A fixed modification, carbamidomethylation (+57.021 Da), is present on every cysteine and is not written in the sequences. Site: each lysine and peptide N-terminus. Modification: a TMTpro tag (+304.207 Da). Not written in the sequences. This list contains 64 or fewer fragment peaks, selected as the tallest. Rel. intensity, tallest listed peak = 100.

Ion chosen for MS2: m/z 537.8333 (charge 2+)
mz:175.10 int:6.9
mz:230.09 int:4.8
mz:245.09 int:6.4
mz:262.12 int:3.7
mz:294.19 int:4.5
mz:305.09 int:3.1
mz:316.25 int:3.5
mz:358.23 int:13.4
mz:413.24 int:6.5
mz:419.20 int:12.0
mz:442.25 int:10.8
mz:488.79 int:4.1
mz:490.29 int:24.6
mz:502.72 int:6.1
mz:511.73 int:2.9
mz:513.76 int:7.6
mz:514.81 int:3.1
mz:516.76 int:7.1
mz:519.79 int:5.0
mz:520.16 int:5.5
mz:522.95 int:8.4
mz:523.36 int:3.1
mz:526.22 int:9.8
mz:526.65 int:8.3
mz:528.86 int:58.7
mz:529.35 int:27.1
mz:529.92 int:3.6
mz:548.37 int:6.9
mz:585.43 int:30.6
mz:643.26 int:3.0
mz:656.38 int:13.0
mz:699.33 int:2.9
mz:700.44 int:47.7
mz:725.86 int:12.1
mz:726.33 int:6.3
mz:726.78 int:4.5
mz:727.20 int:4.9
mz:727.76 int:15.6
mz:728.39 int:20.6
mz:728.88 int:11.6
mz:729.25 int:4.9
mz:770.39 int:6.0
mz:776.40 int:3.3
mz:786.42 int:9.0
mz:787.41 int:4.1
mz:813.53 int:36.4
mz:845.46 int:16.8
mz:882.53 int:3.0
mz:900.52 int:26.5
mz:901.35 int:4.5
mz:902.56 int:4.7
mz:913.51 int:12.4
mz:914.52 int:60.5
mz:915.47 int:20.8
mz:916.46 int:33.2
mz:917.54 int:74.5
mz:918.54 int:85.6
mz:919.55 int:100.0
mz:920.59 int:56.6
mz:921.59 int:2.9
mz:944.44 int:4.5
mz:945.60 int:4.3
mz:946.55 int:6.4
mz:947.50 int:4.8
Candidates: {"NAPILSR": "99%"}
PTMs: only the fixed ones
Mass error: +0.2 ppm
Protein match: NAD-specific glutamate dehydrogenase, large form (KY5_3163c, A0A291Q8Z4)
Location: 1607-1613
Organism: Streptomyces formicae
Neutral mass: 1073.652 Da
What each peak is:
175.10,y1+
262.12,y2+
585.43,y5+
656.38,y6+
419.20,b1+
490.29,b2+
700.44,b4+
813.53,b5+
900.52,b6+
245.09,y2-NH3+
358.23,y3-NH3+
882.53,b6-H2O+
528.86,precursor-H2O++
901.35,b6+ M+1

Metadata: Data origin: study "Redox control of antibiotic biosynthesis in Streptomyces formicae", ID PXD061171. The sample was sourced from Streptomyces formicae. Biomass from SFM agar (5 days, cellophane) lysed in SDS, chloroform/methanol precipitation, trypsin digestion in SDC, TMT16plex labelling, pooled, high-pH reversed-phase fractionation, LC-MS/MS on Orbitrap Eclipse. Recorded for this sample: material: whole-cell biomass; medium: SFM agar; time: 5 days growth. Protease: trypsin. Fragment spectra were generated by CID and measured on Orbitrap Eclipse. Fragment masses are of low resolution, good to about 0.5 m/z.